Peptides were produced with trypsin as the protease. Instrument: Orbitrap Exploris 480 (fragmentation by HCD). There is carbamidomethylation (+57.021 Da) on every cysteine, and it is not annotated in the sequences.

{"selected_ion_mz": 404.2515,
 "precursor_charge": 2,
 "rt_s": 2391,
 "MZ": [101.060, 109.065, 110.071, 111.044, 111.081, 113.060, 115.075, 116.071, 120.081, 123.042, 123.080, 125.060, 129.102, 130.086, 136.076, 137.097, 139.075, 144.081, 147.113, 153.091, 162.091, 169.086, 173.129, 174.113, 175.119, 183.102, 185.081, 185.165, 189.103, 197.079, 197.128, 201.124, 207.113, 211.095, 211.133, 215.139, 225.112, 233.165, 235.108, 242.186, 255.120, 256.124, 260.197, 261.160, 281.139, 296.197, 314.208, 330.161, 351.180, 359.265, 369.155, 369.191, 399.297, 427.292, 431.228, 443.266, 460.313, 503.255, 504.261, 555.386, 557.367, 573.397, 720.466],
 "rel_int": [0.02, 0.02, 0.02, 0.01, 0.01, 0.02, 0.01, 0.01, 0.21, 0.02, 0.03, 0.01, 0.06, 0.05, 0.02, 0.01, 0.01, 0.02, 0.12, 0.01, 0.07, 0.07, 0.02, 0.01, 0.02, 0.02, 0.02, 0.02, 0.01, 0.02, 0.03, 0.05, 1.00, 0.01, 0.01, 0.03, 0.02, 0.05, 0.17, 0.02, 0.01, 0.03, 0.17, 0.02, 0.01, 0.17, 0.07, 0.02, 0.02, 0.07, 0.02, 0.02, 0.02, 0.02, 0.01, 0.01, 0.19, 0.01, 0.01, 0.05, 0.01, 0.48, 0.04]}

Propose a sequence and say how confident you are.
SFLTVIK 99%

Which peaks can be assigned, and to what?
- 120.081: imm(F)
- 129.102: y_1-H2O
- 130.086: y_1-NH3
- 147.113: y_1
- 173.129: TV-CO internal
- 197.128: LT-H2O internal
- 201.124: TV internal
- 207.113: a_2
- 215.139: LT internal
- 233.165: FL-CO internal
- 235.108: b_2
- 242.186: y_2-H2O
- 260.197: y_2
- 261.160: FL internal
- 296.197: LTV-H2O internal
- 314.208: LTV internal
- 359.265: y_3
- 427.292: LTVI internal
- 431.228: b_4-H2O
- 460.313: y_4
- 555.386: y_5-H2O
- 573.397: y_5
- 720.466: y_6

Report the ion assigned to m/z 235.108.
What appears at m/z 235.108 is b_2, namely the first 2 residues (SF), charge 1+.